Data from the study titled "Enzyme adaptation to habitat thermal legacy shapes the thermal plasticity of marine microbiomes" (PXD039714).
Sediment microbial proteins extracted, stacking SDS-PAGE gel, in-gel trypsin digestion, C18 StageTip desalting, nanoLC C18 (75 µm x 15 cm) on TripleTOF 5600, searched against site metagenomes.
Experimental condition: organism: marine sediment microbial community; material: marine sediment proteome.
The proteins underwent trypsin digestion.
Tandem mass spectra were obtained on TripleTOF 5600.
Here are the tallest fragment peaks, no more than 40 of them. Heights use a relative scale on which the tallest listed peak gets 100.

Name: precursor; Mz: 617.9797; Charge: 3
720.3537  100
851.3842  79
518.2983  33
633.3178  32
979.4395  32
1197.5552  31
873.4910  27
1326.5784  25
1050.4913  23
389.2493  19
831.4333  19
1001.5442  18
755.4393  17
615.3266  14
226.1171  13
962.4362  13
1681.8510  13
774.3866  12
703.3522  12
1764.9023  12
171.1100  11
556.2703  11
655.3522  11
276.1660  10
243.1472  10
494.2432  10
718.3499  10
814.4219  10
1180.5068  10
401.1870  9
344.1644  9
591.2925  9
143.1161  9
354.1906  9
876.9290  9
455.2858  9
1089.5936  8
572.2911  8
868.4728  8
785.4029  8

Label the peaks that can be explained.
276.1660  y2
389.2493  y3
518.2983  y4
633.3178  y5
720.3537  y6
851.3842  y7
979.4395  y8
1050.4913  y9
1197.5552  y10
1326.5784  y11
1681.8510  y14
876.9290  y15++
171.1100  b2
873.4910  b8
1001.5442  b9
962.4362  y8-NH3
1180.5068  y10-NH3
143.1161  a2

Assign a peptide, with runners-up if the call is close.
VALNKEFAQMSDELTR (confidence 0.99)

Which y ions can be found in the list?
y2, y3, y4, y5, y6, y7, y8, y9, y10, y11, y14 and y15.

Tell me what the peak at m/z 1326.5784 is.
That's y11 at m/z 1326.5784, in other words the last 11 residues (EFAQMSDELTR), charge 1+.

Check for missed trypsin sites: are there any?
1, located after K5.